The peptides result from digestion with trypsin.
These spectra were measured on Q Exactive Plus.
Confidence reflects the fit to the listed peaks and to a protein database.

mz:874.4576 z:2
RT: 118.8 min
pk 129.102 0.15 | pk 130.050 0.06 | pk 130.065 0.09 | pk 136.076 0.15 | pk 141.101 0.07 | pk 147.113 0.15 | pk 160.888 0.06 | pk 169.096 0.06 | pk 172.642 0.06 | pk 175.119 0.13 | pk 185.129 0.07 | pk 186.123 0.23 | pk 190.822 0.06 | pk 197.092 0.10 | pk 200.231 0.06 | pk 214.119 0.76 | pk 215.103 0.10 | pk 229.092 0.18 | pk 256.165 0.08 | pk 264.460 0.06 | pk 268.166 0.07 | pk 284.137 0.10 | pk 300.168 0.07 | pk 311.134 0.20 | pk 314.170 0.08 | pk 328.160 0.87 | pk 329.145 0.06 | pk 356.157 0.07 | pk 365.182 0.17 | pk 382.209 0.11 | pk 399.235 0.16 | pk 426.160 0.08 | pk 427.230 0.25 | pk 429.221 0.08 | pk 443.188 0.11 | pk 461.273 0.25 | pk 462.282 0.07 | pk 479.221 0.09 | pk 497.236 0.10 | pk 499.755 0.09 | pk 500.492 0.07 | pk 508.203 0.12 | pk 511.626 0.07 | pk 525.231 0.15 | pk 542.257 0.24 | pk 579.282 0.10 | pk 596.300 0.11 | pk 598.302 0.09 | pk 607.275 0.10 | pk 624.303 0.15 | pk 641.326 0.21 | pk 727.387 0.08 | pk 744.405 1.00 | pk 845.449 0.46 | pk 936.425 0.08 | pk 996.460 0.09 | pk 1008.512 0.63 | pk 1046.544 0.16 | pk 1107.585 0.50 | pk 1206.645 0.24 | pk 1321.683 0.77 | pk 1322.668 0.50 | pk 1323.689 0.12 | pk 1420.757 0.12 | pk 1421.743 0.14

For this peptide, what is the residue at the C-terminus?
It is lysine (K).

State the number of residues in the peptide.
Length: 15 residues.

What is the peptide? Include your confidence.
VNNVDVVYTPWSNLK
How sure: high

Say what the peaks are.
744.41 y(6)
328.16 b(3)
1321.68 y(11)
214.12 b(2)
1008.51 y(8)
1107.59 y(9)
845.45 y(7)
461.27 y(4)
427.23 b(4)
542.26 b(5)
1206.65 y(10)
186.12 a(2)
641.33 b(6)
311.13 b(3)-17
229.09 internal NN
399.24 a(4)
136.08 imm. Y
147.11 y(1)
525.23 b(5)-17
129.10 y(1)-18
624.30 b(6)-17
1420.76 y(12)
443.19 internal NNVD
215.10 internal VD
284.14 internal PW
197.09 b(2)-17
598.30 internal PWSNL
727.39 y(6)-17
314.17 internal VDV
300.17 a(3)
329.15 internal NVD

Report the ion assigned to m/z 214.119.
Peak m/z 214.119 -> b(2): the first 2 residues (VN), charge 1+.

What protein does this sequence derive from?
(thale cress) hypothetical protein (AT9943_LOCUS18895, A0A7G2F741), residues 853 to 867 (not unique: other genes encoding it, 2).

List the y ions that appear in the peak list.
y1, y4, y6, y7, y8, y9, y10, y11 and y12.

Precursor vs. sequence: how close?
That is an error of +3.8 ppm, since the calculated m/z is 874.4543.